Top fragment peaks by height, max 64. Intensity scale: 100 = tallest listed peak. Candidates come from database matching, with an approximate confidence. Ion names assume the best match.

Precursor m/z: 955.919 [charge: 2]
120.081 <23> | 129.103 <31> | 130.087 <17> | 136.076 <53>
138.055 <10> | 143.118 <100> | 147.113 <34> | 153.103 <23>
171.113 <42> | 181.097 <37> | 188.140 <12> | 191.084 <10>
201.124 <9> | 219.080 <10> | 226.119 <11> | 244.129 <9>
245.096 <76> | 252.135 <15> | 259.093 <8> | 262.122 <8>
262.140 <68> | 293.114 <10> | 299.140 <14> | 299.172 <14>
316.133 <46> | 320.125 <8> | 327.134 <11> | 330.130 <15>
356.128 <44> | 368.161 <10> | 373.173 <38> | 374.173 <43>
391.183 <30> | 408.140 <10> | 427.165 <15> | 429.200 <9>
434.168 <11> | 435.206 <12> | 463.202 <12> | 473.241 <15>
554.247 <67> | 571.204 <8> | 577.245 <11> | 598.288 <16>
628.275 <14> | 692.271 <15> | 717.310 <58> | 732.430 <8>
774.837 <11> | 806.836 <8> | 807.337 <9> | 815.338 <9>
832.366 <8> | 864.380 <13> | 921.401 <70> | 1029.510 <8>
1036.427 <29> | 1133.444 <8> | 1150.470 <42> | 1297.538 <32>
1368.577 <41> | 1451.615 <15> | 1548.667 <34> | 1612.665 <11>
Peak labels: 147.113 y1, 262.140 y2, 391.183 y3, 554.247 y4, 717.310 y5, 864.380 y6, 921.401 y7, 1036.427 y8, 1150.470 y9, 1297.538 y10, 1368.577 y11, 1612.665 y13, 806.836 y13(2+), 171.113 b2, 299.172 b3, 129.103 y1-18, 130.087 y1-17, 244.129 y2-18, 373.173 y3-18, 1133.444 y9-17, 1451.615 y12-64, 1548.667 y13-64, 774.837 y13-64(2+), 153.103 b2-18, 143.118 a2, 191.084 internal M[+15.9949]A-28, 219.080 internal M[+15.9949]A, 226.119 internal QP, 245.096 internal PM[+15.9949], 293.114 internal YE, 299.140 internal YY-28, 316.133 internal PM[+15.9949]A, 320.125 internal DGF, 327.134 internal YY, 368.161 internal GFY, 408.140 internal YED, 434.168 internal FNDG, 463.202 internal PM[+15.9949]AF, 571.204 internal YYED, 577.245 internal PM[+15.9949]AFN, 692.271 internal PM[+15.9949]AFND, 120.081 F immonium, 136.076 Y immonium, 807.337 y13(2+) 13C
Top hit: GLQPM[+15.9949]AFNDGFYYEDK (firm, 99%)
PTMs: oxidation on M5
Chemical formula: C87H119N19O28S
Theoretical neutral mass: 1909.8193 Da
Matched intensity: 79%
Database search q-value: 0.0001

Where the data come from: The peptides come from proteins digested with trypsin. Instrument: Orbitrap Fusion Lumos (fragmentation by HCD).